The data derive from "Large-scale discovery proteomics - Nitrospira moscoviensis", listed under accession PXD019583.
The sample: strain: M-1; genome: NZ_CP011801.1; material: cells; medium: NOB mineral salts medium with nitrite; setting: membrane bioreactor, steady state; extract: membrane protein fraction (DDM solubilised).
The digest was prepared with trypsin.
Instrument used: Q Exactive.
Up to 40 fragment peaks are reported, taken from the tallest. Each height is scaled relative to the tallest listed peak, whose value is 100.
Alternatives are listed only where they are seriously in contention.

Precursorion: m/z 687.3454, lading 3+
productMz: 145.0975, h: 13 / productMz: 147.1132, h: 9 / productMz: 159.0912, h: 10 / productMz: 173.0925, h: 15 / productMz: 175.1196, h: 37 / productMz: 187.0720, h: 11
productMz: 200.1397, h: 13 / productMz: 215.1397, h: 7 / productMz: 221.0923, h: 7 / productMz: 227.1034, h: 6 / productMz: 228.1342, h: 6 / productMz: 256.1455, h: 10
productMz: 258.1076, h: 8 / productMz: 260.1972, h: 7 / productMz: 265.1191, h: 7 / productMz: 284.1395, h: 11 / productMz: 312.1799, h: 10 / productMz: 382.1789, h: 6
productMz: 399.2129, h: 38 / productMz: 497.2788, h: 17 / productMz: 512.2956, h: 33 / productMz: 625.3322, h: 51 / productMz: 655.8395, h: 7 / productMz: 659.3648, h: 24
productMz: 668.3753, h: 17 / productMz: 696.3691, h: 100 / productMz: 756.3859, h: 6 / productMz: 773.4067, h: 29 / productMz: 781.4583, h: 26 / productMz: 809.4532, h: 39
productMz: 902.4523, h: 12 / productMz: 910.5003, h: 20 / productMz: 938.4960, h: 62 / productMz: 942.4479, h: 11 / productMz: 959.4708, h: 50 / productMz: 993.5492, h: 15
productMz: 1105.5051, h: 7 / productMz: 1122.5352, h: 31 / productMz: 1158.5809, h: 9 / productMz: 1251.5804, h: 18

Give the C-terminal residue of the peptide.
R, that is, arginine.

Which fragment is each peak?
175.1196 → y1 +R
312.1799 → y2 +H
399.2129 → y3 +S
512.2956 → y4 +I
659.3648 → y5 +F
773.4067 → y6 +N
902.4523 → y7 +E
959.4708 → y8 +G
1122.5352 → y9 +Y
1251.5804 → y10 +E
625.3322 → b5
696.3691 → b6 +A
809.4532 → b7 +I
938.4960 → b8 +E
1158.5809 → b10 +YG
756.3859 → y6-17
942.4479 → y8-17
1105.5051 → y9-17
668.3753 → a6
781.4583 → a7
910.5003 → a8
187.0720 → internal GE
221.0923 → internal YG
227.1034 → internal EP

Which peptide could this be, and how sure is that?
* RIEPEAIEYGENFISHR, 99%

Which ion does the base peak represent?
Peak m/z 696.3691 -> b6: the first 6 residues (RIEPEA), charge 1+.

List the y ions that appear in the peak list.
y1, y2, y3, y4, y5, y6, y7, y8, y9 and y10.